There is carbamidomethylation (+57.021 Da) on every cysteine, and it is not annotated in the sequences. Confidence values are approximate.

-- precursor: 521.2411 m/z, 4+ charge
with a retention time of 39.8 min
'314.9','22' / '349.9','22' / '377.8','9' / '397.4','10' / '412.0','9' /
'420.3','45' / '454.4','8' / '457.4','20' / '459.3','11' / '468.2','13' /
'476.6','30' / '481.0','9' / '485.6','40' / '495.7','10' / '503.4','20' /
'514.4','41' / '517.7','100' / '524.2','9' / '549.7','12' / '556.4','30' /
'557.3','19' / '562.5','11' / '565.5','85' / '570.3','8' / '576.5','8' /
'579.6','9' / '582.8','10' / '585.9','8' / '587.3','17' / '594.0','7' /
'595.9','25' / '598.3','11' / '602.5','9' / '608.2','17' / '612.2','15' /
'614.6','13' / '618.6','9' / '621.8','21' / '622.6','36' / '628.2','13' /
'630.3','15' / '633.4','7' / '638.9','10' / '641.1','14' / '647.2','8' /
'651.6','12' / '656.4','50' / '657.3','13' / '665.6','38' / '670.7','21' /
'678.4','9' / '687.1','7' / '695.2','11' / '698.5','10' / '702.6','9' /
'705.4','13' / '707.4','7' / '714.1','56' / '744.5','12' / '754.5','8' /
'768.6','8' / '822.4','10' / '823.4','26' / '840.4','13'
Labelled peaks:
| m/z | ion |
|---|---|
| 485.6 | y8++ |
| 565.5 | y9++ |
| 585.9 | b10++ |
| 621.8 | y10++ |
| 656.4 | b5 or y11-H2O++ |
| 665.6 | y11++ |
| 698.5 | y5 |
| 714.1 | y12++ |
| 754.5 | y13-H2O++ |
| 822.4 | b7-H2O |
| 840.4 | b7 |
Possible identities:
  CVHCVPSLCGVDHTERR, 99%
Elemental formula: C83H136N30O27S3
Calculated mass: 2080.9353 Da
Mass error: -0.0 ppm
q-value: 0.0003
Protein: Protein kinase C (PRKCG, A0A6J0TJ28)

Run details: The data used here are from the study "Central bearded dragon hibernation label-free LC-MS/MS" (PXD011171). The sample is from Pogona vitticeps. The proteins underwent trypsin digestion. Data acquired on Orbitrap Fusion Lumos. Fragment tolerance: 0.5 m/z.